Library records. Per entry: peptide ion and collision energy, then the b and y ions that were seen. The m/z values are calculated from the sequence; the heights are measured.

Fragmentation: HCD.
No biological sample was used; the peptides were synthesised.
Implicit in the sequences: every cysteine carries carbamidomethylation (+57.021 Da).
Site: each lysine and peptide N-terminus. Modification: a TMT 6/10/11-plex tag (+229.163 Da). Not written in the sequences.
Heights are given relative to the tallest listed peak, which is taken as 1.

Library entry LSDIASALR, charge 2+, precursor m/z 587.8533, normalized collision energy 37
m/z:175.12 y:1.000 id:y_1
m/z:288.20 y:0.050 id:y_2
m/z:343.25 y:0.350 id:b_1
m/z:359.24 y:0.050 id:y_3
m/z:430.29 y:0.100 id:b_2
m/z:446.27 y:0.050 id:y_4
m/z:517.31 y:0.100 id:y_5
m/z:545.31 y:1.000 id:b_3
m/z:630.39 y:0.750 id:y_6
m/z:658.40 y:0.300 id:b_4
m/z:729.43 y:0.250 id:b_5
m/z:745.42 y:0.050 id:y_7
m/z:816.47 y:0.250 id:b_6
m/z:832.45 y:0.300 id:y_8
m/z:887.50 y:0.250 id:b_7
m/z:1000.59 y:0.150 id:b_8

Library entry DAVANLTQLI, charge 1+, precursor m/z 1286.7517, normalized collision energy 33
m/z:345.20 y:0.240 id:b_1
m/z:373.24 y:0.010 id:y_3
m/z:416.23 y:0.430 id:b_2
m/z:515.30 y:0.690 id:b_3
m/z:586.34 y:0.600 id:b_4
m/z:700.38 y:1.000 id:b_5
m/z:813.47 y:0.710 id:b_6
m/z:914.51 y:0.430 id:b_7
m/z:1042.57 y:0.480 id:b_8
m/z:1155.66 y:0.300 id:b_9

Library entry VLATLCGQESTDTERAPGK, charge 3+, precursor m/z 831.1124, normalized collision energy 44
m/z:265.68 y:0.030 id:y_3++
m/z:329.24 y:1.000 id:b_1
m/z:376.28 y:0.440 id:y_1
m/z:379.25 y:0.060 id:y_5++
m/z:433.30 y:0.150 id:y_2
m/z:442.32 y:0.590 id:b_2
m/z:494.29 y:0.140 id:y_7++
m/z:513.36 y:0.530 id:b_3
m/z:530.35 y:0.740 id:y_3
m/z:601.39 y:0.270 id:y_4
m/z:614.41 y:0.460 id:b_4
m/z:727.49 y:0.110 id:b_5
m/z:757.49 y:0.040 id:y_5
m/z:887.52 y:0.090 id:b_6
m/z:944.54 y:0.060 id:b_7
m/z:987.58 y:0.110 id:y_7
m/z:1102.61 y:0.030 id:y_8
m/z:1290.69 y:0.050 id:y_10

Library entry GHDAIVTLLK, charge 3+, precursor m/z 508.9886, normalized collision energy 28
m/z:245.18 y:0.020 id:y_2++
m/z:270.14 y:0.143 id:b_3++
m/z:301.73 y:0.041 id:y_3++
m/z:305.66 y:1.000 id:b_4++
m/z:352.25 y:0.031 id:y_4++
m/z:362.20 y:0.918 id:b_5++
m/z:376.28 y:0.592 id:y_1
m/z:401.78 y:0.010 id:y_5++
m/z:411.74 y:0.306 id:b_6++
m/z:424.25 y:0.010 id:b_2
m/z:462.26 y:0.265 id:b_7++
m/z:489.36 y:0.653 id:y_2
m/z:518.80 y:0.031 id:b_8++
m/z:539.28 y:0.031 id:b_3
m/z:602.44 y:0.163 id:y_3
m/z:610.31 y:0.133 id:b_4
m/z:703.49 y:0.255 id:y_4
m/z:723.40 y:0.122 id:b_5
m/z:802.56 y:0.071 id:y_5
m/z:822.47 y:0.051 id:b_6
m/z:923.51 y:0.010 id:b_7